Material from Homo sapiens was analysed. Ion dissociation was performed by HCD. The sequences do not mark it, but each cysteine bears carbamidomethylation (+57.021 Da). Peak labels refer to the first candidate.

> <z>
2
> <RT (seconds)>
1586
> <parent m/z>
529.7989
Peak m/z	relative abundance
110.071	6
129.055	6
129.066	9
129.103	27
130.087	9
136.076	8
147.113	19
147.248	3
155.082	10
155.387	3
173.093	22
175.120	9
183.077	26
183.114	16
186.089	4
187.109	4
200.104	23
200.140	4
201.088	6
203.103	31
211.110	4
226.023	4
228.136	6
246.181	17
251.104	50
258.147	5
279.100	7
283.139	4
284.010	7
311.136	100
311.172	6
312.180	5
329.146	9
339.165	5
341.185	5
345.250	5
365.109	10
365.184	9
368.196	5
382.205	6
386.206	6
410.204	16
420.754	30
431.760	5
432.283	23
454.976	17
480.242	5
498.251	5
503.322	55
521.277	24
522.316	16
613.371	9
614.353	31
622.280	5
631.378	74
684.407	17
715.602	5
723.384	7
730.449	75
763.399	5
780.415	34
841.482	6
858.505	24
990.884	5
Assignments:
  147.113 y1
  246.181 y2
  345.250 y3
  432.283 y4
  503.322 y5
  631.378 y6
  730.449 y7
  858.505 y8
  201.088 b2
  329.146 b3
  129.103 y1-H2O
  130.087 y1-NH3
  613.371 y6-H2O
  614.353 y6-NH3
  841.482 y8-NH3
  420.754 y8-H2O++
  183.077 b2-H2O
  311.136 b3-H2O
  410.204 b4-H2O
  173.093 a2
  187.109 internal SV
  200.104 internal AQ
  200.140 internal QV-CO
  228.136 internal QV
  258.147 internal ASV
  386.206 internal VQAS
Peptide candidates:
1. EAQVQASVVK (confidence 99%)
Modified residues: none
Molecular formula: C45H79N13O16
Calculated monoisotopic mass: 1057.5768 Da
Error: +6.1 ppm
Intensity explained: 63%
Protein: Treacle protein (TCOF1, Q13428)
Position in protein: 1308-1317
Organism: Homo sapiens
Order not fixed by the main ion series: E1-A2